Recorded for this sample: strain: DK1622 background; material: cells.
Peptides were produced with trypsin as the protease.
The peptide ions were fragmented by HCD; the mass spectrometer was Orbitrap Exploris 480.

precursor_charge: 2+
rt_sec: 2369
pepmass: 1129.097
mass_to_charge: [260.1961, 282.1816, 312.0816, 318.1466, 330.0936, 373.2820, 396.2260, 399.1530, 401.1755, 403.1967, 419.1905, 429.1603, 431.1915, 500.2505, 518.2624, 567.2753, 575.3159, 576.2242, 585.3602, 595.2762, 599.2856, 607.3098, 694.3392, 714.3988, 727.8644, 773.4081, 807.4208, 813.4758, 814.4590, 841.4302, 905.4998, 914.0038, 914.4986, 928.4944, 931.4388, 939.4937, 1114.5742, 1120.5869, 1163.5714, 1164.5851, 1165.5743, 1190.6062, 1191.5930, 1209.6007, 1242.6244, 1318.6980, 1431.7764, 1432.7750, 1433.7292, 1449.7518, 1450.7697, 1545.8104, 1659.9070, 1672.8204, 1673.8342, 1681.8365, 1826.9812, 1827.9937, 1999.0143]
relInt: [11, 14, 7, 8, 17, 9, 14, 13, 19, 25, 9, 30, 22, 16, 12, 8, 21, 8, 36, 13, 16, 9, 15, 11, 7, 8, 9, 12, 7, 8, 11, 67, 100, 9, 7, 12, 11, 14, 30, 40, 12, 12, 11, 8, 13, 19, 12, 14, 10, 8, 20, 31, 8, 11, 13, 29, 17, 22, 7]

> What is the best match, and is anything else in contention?
(pyro)-QYGVPAINLKDFDVEPDIIK - 90%

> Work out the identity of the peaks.
260.20 = y2 | 373.28 = y3 | 585.36 = y5 | 714.40 = y6 | 813.48 = y7 | 928.49 = y8 | 1190.61 = y10 | 1318.70 = y11 | 1431.78 = y12 | 1545.81 = y13 | 773.41 = y13++ | 1826.98 = y16 | 914.00 = y16++ | 431.19 = b4 | 599.29 = b6 | 939.49 = b9 | 1672.82 = b15 | 905.50 = y16-NH3++ | 1164.59 = b11-H2O | 1165.57 = b11-NH3 | 403.20 = a4 | 1120.59 = prec-NH3++ | 282.18 = internal PAI | 396.23 = internal PAIN | 914.50 = y16++ isotope | 1432.78 = y12 isotope | 1673.83 = b15 isotope | 1827.99 = y16 isotope

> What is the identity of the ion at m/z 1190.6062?
The identity of the m/z 1190.6062 peak is y10: the last 10 residues (DFDVEPDIIK), charge 1+.

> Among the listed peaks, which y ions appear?
y2, y3, y5, y6, y7, y8, y10, y11, y12, y13 and y16.